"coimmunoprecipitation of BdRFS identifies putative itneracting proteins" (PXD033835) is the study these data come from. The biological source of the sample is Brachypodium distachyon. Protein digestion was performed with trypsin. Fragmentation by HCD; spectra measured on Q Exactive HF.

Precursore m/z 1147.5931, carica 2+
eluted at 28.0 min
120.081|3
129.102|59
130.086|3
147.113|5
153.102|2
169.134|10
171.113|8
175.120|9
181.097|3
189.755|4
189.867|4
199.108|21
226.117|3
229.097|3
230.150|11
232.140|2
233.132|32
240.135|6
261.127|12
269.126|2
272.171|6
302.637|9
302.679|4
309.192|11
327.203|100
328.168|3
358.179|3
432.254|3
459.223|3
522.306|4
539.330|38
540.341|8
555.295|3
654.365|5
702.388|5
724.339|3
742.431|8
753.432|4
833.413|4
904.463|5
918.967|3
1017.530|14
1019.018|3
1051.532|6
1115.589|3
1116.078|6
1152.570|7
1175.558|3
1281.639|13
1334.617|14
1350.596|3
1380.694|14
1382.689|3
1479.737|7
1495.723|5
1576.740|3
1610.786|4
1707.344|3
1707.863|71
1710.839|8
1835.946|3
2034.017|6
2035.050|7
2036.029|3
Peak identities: immonium F (120.081), y1 (175.120), y2 (232.140), a2 (233.132), b2 (261.127), PTK-H2O internal (309.192), PTK internal (327.203), PMV internal (328.168), b3 (358.179), b4 (459.223), y5-NH3 (522.306), y5 (539.330), PTKPM internal (555.295), PTKPMV internal (654.365), y6 (702.388), y8 (904.463), y18^2 (1017.530), y9 (1051.532), parent-CH4SO^2 (1115.589), y10 (1152.570), y11 (1281.639), y12 (1380.694), y14 (1610.786), y15 (1707.863), y16 (1835.946), y18 (2034.017)
Likeliest peptide: M[Oxidation]IPTKPMVVETFAMYPPLGR (very high, 99%)
Precursor error: +1.9 ppm; Share of listed intensity explained: 59%; Backbone bonds with an ion: 14 of 19; Organism: Brachypodium distachyon; Measured neutral mass: 2293.172 Da; Order not fixed by the main ion series: M1-I2, M7-V8, A13-M14, P16-L18